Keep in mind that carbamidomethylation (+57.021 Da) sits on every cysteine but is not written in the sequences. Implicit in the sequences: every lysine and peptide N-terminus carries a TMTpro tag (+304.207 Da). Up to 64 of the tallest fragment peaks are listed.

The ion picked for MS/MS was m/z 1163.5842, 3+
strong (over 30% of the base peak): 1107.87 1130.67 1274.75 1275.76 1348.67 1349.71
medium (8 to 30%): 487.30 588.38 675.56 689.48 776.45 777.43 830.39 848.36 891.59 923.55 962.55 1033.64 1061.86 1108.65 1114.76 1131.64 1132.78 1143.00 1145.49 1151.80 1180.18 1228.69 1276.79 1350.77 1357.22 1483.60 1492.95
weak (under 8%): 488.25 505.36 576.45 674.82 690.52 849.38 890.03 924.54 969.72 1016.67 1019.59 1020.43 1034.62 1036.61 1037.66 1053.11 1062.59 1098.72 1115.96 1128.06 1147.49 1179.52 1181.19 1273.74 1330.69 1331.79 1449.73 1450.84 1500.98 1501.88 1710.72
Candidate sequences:
#1 TVAISDAAQLPQDYCTTPGGTLFSTTPGGTR at M+1	0.80
#2 TVAISDAAQLPQ(deam)DYCTTPGGTLFSTTPGGTR	0.05
Protein match: Eukaryotic translation initiation factor 4E binding protein 2 (Eif4ebp2, A0A8I6A0I3)
Location: 21-51
Annotated peaks, taking the likeliest candidate: y5 (487.30), y6 +T (588.38), y8 +ST (776.45), y9 +F (923.55), y10 +L (1036.61), y14 (1348.67), y14^2 (674.82), y15 +T (1449.73), y17 +CT (1710.72), y21^2 (1107.87), b2 +TV (505.36), b3 +A (576.45), b6 +ISD (891.59), b7 +A (962.55), b8 +A (1033.64), b10 +QL (1274.75), b15^2 (969.72), y10-NH3 (1019.59), y14-H2O (1330.69), y14-NH3 (1331.79), y21-H2O^2 (1098.72), b4 or y7 (689.48), y5 isotope (488.25), y8 isotope (777.43), y9 isotope (924.54), b8 isotope (1034.62), b10 isotope (1275.76), y14 isotope (1349.71)

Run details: Species sampled: Rattus norvegicus. Sample conditions: material: neurointermediate lobe of pituitary; strain: Sprague Dawley; fraction: 10. The protein sample was treated with trypsin for digestion. Note that the data were acquired on Orbitrap Fusion Lumos with CID fragmentation. Low-resolution MS/MS; allow 0.5 m/z on fragment masses.